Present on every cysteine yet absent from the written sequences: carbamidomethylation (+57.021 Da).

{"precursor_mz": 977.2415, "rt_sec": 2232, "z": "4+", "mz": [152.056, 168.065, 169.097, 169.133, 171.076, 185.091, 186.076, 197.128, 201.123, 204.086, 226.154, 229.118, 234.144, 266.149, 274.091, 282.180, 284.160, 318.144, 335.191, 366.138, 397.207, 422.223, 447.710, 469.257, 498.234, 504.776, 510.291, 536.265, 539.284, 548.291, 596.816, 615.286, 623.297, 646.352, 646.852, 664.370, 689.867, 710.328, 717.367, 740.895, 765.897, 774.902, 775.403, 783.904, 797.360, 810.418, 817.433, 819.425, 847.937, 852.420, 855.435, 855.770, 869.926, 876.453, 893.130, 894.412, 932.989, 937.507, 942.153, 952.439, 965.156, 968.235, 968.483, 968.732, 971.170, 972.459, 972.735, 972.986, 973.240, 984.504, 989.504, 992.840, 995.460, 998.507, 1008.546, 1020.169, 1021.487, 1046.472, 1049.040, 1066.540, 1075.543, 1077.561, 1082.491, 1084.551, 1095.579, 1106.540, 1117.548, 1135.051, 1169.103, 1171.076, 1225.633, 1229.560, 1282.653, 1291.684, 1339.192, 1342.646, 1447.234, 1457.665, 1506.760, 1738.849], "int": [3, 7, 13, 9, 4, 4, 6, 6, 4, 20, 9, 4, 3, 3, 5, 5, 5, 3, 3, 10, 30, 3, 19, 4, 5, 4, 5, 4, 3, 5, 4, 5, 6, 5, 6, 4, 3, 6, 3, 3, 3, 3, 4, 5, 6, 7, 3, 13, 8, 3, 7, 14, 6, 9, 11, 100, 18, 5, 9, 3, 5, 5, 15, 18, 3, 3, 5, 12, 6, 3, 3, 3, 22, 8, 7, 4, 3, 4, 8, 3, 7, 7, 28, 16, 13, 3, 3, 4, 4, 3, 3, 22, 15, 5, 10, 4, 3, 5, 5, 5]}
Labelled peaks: 234.14 is y2 +SK | 335.19 is y3 +T | 422.22 is y4 +S | 536.27 is y5 +N | 623.30 is y6 +S | 710.33 is y7 +S | 797.36 is y8 +S | 894.41 is y9 +P | 447.71 is y9 2+ | 995.46 is y10 +T | 498.23 is y10 2+ | 1082.49 is y11 +S | 1229.56 is y12 +F | 615.29 is y12 2+ | 1342.65 is y13 +I | 1457.67 is y14 +D | 1738.85 is y17 +PAI | 869.93 is y17 2+ | 1021.49 is y20 2+ +MTA | 1106.54 is y22 2+ +GI | 1135.05 is y23 2+ +G | 226.15 is b2 +KP | 664.37 is b6 | 937.51 is b9 +TTA | 469.26 is b9 2+ | 1008.55 is b10 +A | 504.78 is b10 2+ | 1095.58 is b11 +S | 548.29 is b11 2+ | 596.82 is b12 2+ +P | 1291.68 is b13 +V | 646.35 is b13 2+ | 689.87 is b14 2+ +S | 783.90 is b16 2+ +TS | 819.43 is b17 2+ +A | 847.94 is b18 2+ +G | 876.45 is b19 2+ +G | 932.99 is b20 2+ +I | 998.51 is b21 2+ +M | 1049.04 is b22 2+ +T | 1084.55 is b23 2+ +A | 1282.65 is b27 2+ | 855.44 is b27 3+ | 1339.19 is b28 2+ +I | 893.13 is b28 3+ | 942.15 is b29 3+ +F | 971.17 is b30 3+ +S | 1506.76 is b31 2+ +T | 1077.56 is b11-H2O | 539.28 is b11-H2O 2+ | 774.90 is b16-H2O 2+ | 810.42 is b17-H2O 2+ | 989.50 is b21-H2O 2+ | 1075.54 is b23-H2O 2+ | 1447.23 is b30-H2O 2+ | 972.74 is precursor-H2O 4+ | 972.99 is precursor-NH3 4+ | 169.10 is AP internal | 169.13 is PV-CO internal | 185.09 is SP internal | 197.13 is PV internal | 201.12 is SL internal | 229.12 is ID internal | 266.15 is SPV-H2O internal | 282.18 is PAI internal | 284.16 is SPV internal | 397.21 is PAID internal | 510.29 is PAIDI internal | 646.85 is b13 2+ M+1 | 775.40 is b16-H2O 2+ M+1 | 855.77 is b27 3+ M+1 | 973.24 is precursor-NH3 4+ M+1
Putative IDs:
* KPHTSLTTAASPVSTSAGGIMTAPAIDIFSTPSSSNSTSK - 99%
Formula: C166H273N45O61S
Calculated monoisotopic mass: 3904.9364 Da
Share of listed intensity explained: 81%
Cleavages seen: 29 of 39
Precursor neutral mass: 3904.937 Da

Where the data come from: Digested with trypsin. Fragmentation | HCD.